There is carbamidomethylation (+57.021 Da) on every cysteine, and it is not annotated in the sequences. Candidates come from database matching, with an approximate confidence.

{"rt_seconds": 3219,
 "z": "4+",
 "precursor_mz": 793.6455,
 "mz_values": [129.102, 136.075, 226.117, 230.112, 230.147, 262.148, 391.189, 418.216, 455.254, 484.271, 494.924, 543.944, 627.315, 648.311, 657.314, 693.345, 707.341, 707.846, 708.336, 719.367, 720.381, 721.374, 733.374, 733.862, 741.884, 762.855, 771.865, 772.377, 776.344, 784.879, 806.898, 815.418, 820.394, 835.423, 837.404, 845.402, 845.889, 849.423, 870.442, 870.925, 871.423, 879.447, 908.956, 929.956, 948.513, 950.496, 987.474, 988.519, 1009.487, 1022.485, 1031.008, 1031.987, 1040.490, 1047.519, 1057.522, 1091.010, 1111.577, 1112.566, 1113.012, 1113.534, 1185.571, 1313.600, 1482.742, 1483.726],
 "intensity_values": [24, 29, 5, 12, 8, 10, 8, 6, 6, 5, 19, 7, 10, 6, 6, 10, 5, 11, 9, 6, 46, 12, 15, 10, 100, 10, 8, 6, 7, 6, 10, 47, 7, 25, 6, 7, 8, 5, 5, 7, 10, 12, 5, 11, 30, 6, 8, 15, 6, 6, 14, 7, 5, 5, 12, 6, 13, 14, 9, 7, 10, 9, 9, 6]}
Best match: KTPQGPPEIYSDTQFPSLQSTAK[+43.0058]HVESR
Confidence: likely, 80%
Peak assignments: imm. Y (136.075) | int PQ (226.117) | int TQ (230.112) | b2 (230.147) | y2 (262.148) | y3 (391.189) | b8++ (418.216) | b4 (455.254) | y13+++ (494.924) | y14+++ (543.944) | y5 (627.315) | b12-H2O++ (648.311) | b12++ (657.314) | y12++ (693.345) | b13++ (707.846) | y13-NH3++ (733.374) | y13++ (741.884) | b14-H2O++ (762.855) | b14++ (771.865) | y14-NH3++ (806.898) | y14++ (815.418) | b8 (835.423) | b15++ (845.402) | y15-H2O++ (870.442) | y15-NH3++ (870.925) | y15-NH3++ M+1 (871.423) | y15++ (879.447) | y16++ (929.956) | b9 (948.513) | y17++ (987.474) | y18-NH3++ (1022.485) | y18++ (1031.008) | y9-NH3 (1040.490) | y9 (1057.522) | b10 (1111.577) | y10 (1185.571) | b12 (1313.600) | y13 (1482.742)

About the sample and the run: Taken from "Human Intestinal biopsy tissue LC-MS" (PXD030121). The sample was sourced from Homo sapiens. The proteins were cleaved with trypsin. Acquisition details: instrument Orbitrap Exploris 480, fragmentation HCD.